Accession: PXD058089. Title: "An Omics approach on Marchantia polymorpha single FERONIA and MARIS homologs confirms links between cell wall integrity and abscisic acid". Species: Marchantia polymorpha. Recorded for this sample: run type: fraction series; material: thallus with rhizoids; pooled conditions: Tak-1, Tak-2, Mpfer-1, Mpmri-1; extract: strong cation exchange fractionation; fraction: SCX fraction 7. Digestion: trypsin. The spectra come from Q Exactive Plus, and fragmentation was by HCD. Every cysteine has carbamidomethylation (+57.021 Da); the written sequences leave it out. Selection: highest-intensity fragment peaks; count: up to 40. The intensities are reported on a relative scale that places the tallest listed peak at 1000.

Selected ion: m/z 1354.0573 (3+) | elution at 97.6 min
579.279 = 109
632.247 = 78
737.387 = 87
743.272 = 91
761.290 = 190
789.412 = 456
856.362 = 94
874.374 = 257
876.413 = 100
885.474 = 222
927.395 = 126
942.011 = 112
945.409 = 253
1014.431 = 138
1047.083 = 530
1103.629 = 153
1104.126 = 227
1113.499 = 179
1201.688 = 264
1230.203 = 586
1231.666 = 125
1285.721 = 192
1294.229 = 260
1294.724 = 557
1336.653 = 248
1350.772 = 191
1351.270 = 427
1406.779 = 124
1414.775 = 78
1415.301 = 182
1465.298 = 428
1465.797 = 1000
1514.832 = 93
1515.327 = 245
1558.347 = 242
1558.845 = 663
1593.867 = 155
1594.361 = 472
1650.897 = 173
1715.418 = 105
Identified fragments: 1465.80 -> b29++, 1558.85 -> y29++ iso1, 1230.20 -> y23++, 1294.72 -> y24++ iso1, 1047.08 -> y19++, 1594.36 -> y30++ iso1, 789.41 -> y7, 1465.30 -> y27++, 1351.27 -> y25++ iso1, 1201.69 -> y22++, 1294.23 -> y24++, 874.37 -> b9, 945.41 -> b10, 1515.33 -> y28++ iso1, 1558.35 -> y29++, 1104.13 -> y20++ iso1, 885.47 -> y16++, 1285.72 -> y24-NH3++, 1350.77 -> y25++, 761.29 -> b8, 1113.50 -> b12-H2O, 1593.87 -> y30++, 1103.63 -> y20++, 1014.43 -> b11-H2O, 927.40 -> b10-H2O, 942.01 -> y17++, 579.28 -> y5, 856.36 -> b9-H2O, 1514.83 -> y28++, 743.27 -> b8-H2O, 632.25 -> b7, 1414.78 -> y26++
Call: AGDSTAEELASVTQLQGPVLPIISERPAVELVPITAEMK
Confidence: high
Formula: C178H299N45O60S | Calculated monoisotopic mass: 4059.1450 Da | Matched intensity: 89% | From protein: 60S ribosomal protein L13 (AXG93_891s1000, A0A176VM06) | Protein positions: 135-173 | Taxon: Marchantia polymorpha | Precursor neutral mass: 4059.150 Da | Order taken from the database: A1-E7, P18-V19, P21-I22, S24-V29, E30-V32, P33-I34, T35-K39